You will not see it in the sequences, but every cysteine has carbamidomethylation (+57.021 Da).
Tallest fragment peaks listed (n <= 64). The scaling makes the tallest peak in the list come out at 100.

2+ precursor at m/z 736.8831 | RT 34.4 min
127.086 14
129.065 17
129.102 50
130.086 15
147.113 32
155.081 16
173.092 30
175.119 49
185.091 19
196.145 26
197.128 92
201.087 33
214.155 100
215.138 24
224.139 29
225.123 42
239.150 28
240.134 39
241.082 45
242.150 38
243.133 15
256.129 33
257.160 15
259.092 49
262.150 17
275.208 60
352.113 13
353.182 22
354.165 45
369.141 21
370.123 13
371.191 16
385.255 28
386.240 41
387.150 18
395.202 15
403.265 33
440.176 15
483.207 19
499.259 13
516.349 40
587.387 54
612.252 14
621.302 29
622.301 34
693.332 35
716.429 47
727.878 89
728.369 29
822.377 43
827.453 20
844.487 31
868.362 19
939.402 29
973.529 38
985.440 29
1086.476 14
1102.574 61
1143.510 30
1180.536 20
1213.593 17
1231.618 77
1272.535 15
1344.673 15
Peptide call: QLEEEQQ[Deamidated]ALQKK
Confidence: 99%
Modified residues: deamidation on Q7
Formula: C62H105N17O24
Calculated mass: 1471.7518 Da
Precursor mass error: -0.1 ppm
Share of listed intensity explained: 67%
Bond coverage: 10 of 11
Measured neutral mass: 1471.752 Da
Residues whose order the peaks leave open: Q1-L2
Peaks accounted for: [(129.102, "y1-H2O"), (130.086, "y1-NH3"), (147.113, "y1"), (173.092, "int(Q[Deamidated]A-CO)"), (201.087, "int(Q[Deamidated]A)"), (214.155, "a2"), (215.138, "int(LE-CO)"), (224.139, "b2-H2O"), (225.123, "b2-NH3"), (241.082, "int(EE-H2O)"), (242.150, "b2"), (243.133, "int(LE)"), (257.160, "int(QK)"), (259.092, "int(EE)"), (275.208, "y2"), (353.182, "b3-H2O"), (354.165, "b3-NH3"), (369.141, "int(EEQ-H2O)"), (371.191, "b3"), (385.255, "y3-H2O"), (386.240, "y3-NH3"), (387.150, "int(EEQ)"), (403.265, "y3"), (483.207, "b4-NH3"), (516.349, "y4"), (587.387, "y5"), (612.252, "b5-NH3"), (716.429, "y6"), (727.878, "precursor-H2O++"), (728.369, "precursor-NH3++"), (827.453, "y7-NH3"), (844.487, "y7"), (868.362, "b7-H2O"), (939.402, "b8-H2O"), (973.529, "y8"), (1102.574, "y9"), (1180.536, "b10-H2O"), (1231.618, "y10")]

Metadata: Derived from Homo sapiens. Sample details: clinical group: histologically normal; time: adult; material: gallbladder; extract: basic reversed-phase peptide fractionation; method: basic reversed-phase fractionation, LTQ Orbitrap Elite; fraction: 11. The peptides result from digestion with trypsin. Precursors were fragmented using HCD.